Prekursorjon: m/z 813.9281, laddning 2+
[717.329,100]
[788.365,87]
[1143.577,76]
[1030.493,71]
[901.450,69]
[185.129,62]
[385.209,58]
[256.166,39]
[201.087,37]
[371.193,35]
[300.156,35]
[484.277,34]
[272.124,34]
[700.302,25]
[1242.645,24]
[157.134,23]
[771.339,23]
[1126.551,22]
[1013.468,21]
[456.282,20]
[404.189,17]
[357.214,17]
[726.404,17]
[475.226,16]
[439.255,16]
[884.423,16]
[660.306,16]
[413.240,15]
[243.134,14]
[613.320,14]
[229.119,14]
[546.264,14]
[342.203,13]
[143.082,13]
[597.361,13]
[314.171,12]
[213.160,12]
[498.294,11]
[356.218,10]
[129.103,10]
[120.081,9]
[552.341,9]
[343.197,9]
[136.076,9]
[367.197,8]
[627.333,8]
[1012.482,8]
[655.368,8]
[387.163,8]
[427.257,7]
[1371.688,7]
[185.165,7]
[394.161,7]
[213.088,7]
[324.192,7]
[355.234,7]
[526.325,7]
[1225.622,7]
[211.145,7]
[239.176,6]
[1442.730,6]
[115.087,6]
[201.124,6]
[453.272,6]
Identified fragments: {"404.189": "y3 +RDN", "475.226": "y4 +A", "546.264": "y5 +A", "660.306": "y6 +N", "717.329": "y7 +G", "788.365": "y8 +A", "901.450": "y9 +L", "1030.493": "y10 +E", "1143.577": "y11 +L", "1242.645": "y12 +V", "1371.688": "y13 +E", "1442.730": "y14 +A", "185.129": "b2 +LA", "256.166": "b3 +A", "385.209": "b4 +E", "484.277": "b5 +V", "597.361": "b6 +L", "726.404": "b7 +E", "387.163": "y3-NH3", "700.302": "y7-NH3", "771.339": "y8-NH3", "884.423": "y9-NH3", "1012.482": "y10-H2O", "1013.468": "y10-NH3", "1126.551": "y11-NH3", "1225.622": "y12-NH3", "367.197": "b4-H2O", "157.134": "a2", "357.214": "a4", "456.282": "a5", "115.087": "internal AA-CO", "143.082": "internal AA", "185.165": "internal VL-CO", "201.087": "internal AE", "201.124": "internal EV-CO", "213.160": "internal VL", "229.119": "internal EV", "243.134": "internal LE", "272.124": "internal AAE", "300.156": "internal AEV", "314.171": "internal ELA", "324.192": "internal EVL-H2O", "342.203": "internal EVL", "356.218": "internal LEL", "371.193": "internal AAEV", "413.240": "internal AEVL", "427.257": "internal LELA"}
Interpretation: LAAEVLELAGNAARDN 99%
Chemical formula: C68H115N21O25 | Theoretical neutral mass: 1625.8373 Da | Precursor mass error: +2.7 ppm | Matched intensity: 89% | Bonds covered: 12 of 15 | Neutral mass: 1625.842 Da | Termini: one end was not made by the enzyme

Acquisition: This sample is of Macrostomum lignano origin. Conditions of this sample: strain: DV1; material: tail tissue; extract: deglycosylated. Digestion enzyme: Lys-N. Data were collected with HCD fragmentation on Q Exactive.